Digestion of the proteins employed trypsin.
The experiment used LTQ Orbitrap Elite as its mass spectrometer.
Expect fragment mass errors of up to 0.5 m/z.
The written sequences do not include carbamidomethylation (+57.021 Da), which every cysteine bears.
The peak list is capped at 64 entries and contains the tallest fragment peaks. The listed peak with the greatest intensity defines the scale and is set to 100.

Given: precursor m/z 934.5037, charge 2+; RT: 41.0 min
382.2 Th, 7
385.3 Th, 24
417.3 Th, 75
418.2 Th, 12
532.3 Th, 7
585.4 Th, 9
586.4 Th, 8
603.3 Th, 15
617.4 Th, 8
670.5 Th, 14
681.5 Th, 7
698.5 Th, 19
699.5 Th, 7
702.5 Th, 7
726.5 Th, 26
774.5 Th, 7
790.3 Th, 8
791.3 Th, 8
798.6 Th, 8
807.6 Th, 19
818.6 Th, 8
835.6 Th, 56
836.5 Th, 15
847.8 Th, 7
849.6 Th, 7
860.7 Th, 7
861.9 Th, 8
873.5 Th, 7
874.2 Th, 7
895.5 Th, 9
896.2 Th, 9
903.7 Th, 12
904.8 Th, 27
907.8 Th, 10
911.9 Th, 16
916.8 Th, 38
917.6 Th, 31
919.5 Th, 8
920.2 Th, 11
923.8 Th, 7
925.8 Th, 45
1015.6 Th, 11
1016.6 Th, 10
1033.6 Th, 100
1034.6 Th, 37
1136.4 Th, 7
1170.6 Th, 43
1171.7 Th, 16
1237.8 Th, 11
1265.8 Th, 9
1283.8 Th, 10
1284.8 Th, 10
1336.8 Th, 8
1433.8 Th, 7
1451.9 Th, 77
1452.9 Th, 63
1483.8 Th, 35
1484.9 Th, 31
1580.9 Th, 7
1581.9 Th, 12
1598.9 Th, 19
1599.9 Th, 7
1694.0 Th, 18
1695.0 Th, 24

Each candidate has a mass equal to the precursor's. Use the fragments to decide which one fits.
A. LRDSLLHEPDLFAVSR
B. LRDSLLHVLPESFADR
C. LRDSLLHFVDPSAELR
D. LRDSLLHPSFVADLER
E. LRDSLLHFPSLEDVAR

D. Matching the b and y ions to the spectrum gives 13 for A, 12 for B, 16 for C, 20 for D and 12 for E.

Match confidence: very strong, 99%
What each peak is:
385.3 → b3
417.3 → y3
418.2 → y3+i
532.3 → y4
585.4 → b5
603.3 → y5
670.5 → a6
681.5 → b6-NH3
698.5 → b6
699.5 → b6+i
702.5 → y6
726.5 → b13^2
807.6 → a7
818.6 → b7-NH3
835.6 → b7
836.5 → b7+i
849.6 → y7
919.5 → y8-NH3
925.8 → parent-H2O^2
1015.6 → y9-H2O
1033.6 → y9
1034.6 → y9+i
1170.6 → y10
1171.7 → y10+i
1237.8 → a11
1265.8 → b11
1283.8 → y11
1284.8 → y11+i
1336.8 → b12
1433.8 → b13-H2O
1451.9 → b13
1452.9 → b13+i
1483.8 → y13
1484.9 → y13+i
1580.9 → y14-H2O
1581.9 → y14-NH3
1598.9 → y14
1599.9 → y14+i
1694.0 → b15